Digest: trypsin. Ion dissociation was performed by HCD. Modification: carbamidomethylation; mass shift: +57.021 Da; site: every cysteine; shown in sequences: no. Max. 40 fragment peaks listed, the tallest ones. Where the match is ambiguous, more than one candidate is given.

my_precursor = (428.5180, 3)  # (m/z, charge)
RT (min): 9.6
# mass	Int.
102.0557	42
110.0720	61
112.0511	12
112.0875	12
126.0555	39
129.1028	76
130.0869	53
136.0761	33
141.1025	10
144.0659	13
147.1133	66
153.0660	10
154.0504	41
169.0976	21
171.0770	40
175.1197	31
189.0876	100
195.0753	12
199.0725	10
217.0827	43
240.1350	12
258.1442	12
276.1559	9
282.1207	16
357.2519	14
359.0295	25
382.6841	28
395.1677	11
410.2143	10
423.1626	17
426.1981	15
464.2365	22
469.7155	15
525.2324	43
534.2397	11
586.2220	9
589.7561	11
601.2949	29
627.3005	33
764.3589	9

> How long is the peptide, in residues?
Residue count: 11.

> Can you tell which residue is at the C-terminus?
Lysine [K].

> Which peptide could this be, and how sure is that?
1) SEESSHYSTEK - 0.99

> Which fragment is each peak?
102.0557 -> Imm-E; 110.0720 -> Imm-H; 129.1028 -> y1-18; 130.0869 -> y1-17; 136.0761 -> Imm-Y; 147.1133 -> y1; 189.0876 -> a2; 199.0725 -> b2-18; 217.0827 -> b2; 258.1442 -> y2-18; 276.1559 -> y2; 382.6841 -> y6^2+; 426.1981 -> y7^2+; 464.2365 -> y4; 469.7155 -> y8^2+; 525.2324 -> y9-18^2+; 534.2397 -> y9^2+; 589.7561 -> y10-18^2+; 627.3005 -> y5; 764.3589 -> y6

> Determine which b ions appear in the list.
b2.

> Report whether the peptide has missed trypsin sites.
Zero.